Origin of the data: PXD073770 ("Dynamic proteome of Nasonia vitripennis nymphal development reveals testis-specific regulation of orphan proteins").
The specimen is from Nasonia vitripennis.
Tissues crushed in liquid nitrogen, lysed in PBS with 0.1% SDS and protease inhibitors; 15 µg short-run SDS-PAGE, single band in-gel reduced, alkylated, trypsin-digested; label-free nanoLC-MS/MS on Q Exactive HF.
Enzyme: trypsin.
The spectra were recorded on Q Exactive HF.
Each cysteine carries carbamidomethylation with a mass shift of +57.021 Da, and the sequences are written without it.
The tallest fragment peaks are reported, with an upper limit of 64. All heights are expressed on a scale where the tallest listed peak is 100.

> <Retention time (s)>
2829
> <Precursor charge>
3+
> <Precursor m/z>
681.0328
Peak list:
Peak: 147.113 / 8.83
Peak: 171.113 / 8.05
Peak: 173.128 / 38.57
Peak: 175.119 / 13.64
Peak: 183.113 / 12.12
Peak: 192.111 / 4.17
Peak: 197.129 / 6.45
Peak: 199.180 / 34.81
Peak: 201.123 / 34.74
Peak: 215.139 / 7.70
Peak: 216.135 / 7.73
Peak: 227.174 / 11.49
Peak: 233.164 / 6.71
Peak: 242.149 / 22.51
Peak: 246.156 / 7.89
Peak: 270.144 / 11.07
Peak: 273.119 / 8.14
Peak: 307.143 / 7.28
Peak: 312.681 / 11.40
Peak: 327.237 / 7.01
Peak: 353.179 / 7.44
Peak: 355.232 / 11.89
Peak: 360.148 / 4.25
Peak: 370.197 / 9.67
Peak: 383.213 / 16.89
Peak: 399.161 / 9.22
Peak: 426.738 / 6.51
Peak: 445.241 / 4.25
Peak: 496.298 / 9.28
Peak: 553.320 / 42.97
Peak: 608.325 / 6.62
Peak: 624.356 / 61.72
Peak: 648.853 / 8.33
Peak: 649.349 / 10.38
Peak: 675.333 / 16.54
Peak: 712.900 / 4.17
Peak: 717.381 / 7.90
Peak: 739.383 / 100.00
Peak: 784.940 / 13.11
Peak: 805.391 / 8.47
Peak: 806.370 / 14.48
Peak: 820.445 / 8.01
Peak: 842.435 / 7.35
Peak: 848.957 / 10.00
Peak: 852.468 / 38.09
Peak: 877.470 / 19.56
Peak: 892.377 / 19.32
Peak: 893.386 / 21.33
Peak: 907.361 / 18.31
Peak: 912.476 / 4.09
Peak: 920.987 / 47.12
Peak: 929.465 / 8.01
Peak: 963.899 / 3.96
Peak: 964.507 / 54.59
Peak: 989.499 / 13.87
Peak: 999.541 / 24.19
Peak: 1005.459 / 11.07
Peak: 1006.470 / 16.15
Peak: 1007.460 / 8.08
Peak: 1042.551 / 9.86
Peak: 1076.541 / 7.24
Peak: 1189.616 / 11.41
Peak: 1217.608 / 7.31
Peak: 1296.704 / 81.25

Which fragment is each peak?
y7 (739.383) | y12 (1296.704) | y6 (624.356) | y20++ (964.507) | y19++ (920.987) | y5 (553.320) | a2 (173.128) | y8 (852.468) | b2 (201.123) | y9 (999.541) | internal AGI (242.149) | y18++ (877.470) | y3 (383.213) | y1 (175.119) | b2-H2O (183.113) | b13 (1189.616) | y6++ (312.681) | b3-H2O (270.144) | y12++ isotope (649.349) | y17++ (848.957) | b12 (1042.551) | y7++ (370.197) | y4 (496.298) | y12++ (648.853) | internal SGGA (273.119) | internal GI (171.113) | y16++ (820.445) | b11 (929.465) | y2 (246.156) | internal SK (216.135) | b10 (842.435) | y8++ (426.738) | internal PSLF (445.241) | y13++ (712.900) | y3++ (192.111) | y19-NH3++ (912.476)

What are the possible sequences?
ISSGGAGSKPSLFIDAGIHAR, probability 99%

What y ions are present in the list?
y1, y2, y3, y4, y5, y6, y7, y8, y9, y12, y13, y16, y17, y18, y19 and y20.

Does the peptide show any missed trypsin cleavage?
No, none.